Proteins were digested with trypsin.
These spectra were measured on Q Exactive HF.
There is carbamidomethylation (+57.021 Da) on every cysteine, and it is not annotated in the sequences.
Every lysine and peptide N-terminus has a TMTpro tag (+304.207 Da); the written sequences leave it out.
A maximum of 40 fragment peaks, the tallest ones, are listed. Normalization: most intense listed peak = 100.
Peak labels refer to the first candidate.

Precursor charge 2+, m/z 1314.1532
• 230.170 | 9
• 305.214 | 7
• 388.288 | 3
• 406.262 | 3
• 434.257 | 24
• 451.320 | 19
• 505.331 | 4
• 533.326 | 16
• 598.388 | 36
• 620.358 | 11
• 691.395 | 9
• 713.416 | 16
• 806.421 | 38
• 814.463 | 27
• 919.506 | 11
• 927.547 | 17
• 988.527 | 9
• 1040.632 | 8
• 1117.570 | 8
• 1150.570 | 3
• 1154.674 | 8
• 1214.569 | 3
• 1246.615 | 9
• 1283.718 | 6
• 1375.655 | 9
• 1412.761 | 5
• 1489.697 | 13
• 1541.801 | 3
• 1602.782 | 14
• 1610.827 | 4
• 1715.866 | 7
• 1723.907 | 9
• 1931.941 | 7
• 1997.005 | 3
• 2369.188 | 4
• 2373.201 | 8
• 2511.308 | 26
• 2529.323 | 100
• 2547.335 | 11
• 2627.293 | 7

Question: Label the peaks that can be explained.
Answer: 451.320 = y1 +K | 598.388 = y2 +F | 713.416 = y3 +D | 814.463 = y4 +T | 927.547 = y5 +L | 1040.632 = y6 +L | 1154.674 = y7 +N | 1283.718 = y8 +E | 1412.761 = y9 +E | 1541.801 = y10 +E | 434.257 = b1 +E | 533.326 = b2 +V | 620.358 = b3 +S | 691.395 = b4 +A | 806.421 = b5 +D | 919.506 = b6 +L | 1610.827 = y11-H3PO4 | 1723.907 = y12-H3PO4 | 1997.005 = y15-H3PO4 | 988.527 = b7-H3PO4 | 1117.570 = b8-H3PO4 | 1246.615 = b9-H3PO4 | 1375.655 = b10-H3PO4 | 1489.697 = b11-H3PO4 | 1602.782 = b12-H3PO4 | 1715.866 = b13-H3PO4 | 1931.941 = b15-H3PO4 | 406.262 = a1 | 505.331 = a2 | 2627.293 = precursor | 305.214 = whole tag

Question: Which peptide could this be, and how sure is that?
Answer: EVSADLS[Phospho]EEENLLTDFK [99%]

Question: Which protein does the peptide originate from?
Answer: Receptor-type tyrosine-protein phosphatase zeta (Ptprz1, Q62656), residues 570 to 586.

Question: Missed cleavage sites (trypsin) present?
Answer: No, none.